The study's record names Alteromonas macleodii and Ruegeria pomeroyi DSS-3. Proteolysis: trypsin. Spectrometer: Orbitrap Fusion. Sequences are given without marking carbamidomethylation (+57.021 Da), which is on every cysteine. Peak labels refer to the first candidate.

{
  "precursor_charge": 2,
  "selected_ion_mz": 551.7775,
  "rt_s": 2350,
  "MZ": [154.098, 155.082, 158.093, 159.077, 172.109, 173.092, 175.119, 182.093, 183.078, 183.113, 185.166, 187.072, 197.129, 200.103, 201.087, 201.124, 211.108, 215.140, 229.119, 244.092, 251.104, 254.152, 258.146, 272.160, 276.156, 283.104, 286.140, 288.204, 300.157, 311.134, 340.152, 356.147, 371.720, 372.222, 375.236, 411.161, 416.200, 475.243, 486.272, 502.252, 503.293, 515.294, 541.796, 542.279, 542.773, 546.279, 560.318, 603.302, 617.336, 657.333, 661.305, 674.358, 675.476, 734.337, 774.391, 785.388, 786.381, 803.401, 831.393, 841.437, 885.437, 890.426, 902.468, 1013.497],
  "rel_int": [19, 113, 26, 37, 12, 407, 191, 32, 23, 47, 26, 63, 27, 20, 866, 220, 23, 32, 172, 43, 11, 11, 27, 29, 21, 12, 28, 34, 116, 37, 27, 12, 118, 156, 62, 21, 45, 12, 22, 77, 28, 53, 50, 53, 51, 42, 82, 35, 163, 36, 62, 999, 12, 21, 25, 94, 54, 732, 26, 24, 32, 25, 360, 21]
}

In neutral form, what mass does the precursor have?
A neutral mass of 1101.540 Da follows from (m/z − 1.00728) × 2.

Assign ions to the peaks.
y1 +R 175.12, y2 +L 288.20, y3 +S 375.24, y4 +Q 503.29, y5 +G 560.32, y6 +G 617.34, y7 +G 674.36, y8 +E 803.40, y9 +V 902.47, b2 +AE 201.09, b3 +V 300.16, y1-NH3 158.09, y4-NH3 486.27, y7-NH3 657.33, y8-H2O 785.39, y8-NH3 786.38, y9-NH3 885.44, y10-H2O 1013.50, b2-H2O 183.08, a2 173.09, a3 272.16, precursor-H2O++ 542.77, internal-SL-H2O 183.11, internal-SL 201.12, internal-EV-H2O 211.11, internal-EV 229.12, internal-EGG 244.09, internal-VEG 286.14

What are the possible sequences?
AEVEGGGQSLR
Certainty: 0.99
Likely co-fragmented peptide: GESPMTPEEK (2+, m/z 552.75): b2 187.07, y2 276.16, y4 502.25, y5 603.30, y6 734.34, y7 831.39